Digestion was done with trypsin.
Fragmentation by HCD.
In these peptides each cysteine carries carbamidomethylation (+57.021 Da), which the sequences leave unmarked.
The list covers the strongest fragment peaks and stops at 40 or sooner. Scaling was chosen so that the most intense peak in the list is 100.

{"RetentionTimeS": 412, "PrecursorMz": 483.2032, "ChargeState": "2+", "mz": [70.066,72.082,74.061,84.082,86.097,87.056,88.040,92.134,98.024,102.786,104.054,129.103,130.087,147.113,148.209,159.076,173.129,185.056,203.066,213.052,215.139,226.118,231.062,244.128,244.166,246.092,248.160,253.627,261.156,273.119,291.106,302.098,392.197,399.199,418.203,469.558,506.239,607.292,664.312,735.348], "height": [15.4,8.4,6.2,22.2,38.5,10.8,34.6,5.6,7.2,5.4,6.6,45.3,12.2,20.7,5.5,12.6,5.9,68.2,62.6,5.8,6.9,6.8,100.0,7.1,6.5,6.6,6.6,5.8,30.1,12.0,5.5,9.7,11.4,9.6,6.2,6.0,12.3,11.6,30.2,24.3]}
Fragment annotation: 147.113 y1 +K; 261.156 y2 +N; 392.197 y3 +M; 506.239 y4 +N; 253.627 y4++; 607.292 y5 +T; 664.312 y6 +G; 735.348 y7 +A; 231.062 b2 +DD; 302.098 b3 +A; 129.103 y1-H2O; 130.087 y1-NH3; 244.128 y2-NH3; 213.052 b2-H2O; 88.040 a1; 203.066 a2; 159.076 int. GT; 246.092 int. NM; 273.119 int. GTN; 74.061 T immonium; 84.082 K-NH3 immonium; 87.056 N immonium; 104.054 M immonium
Candidate sequences:
- DDAGTNMNK: 0.99
PTMs: none
Monoisotopic mass: 964.3920 Da
Matched intensity: 70%
Cleavages seen: 7 of 8
Residues whose order the peaks leave open: none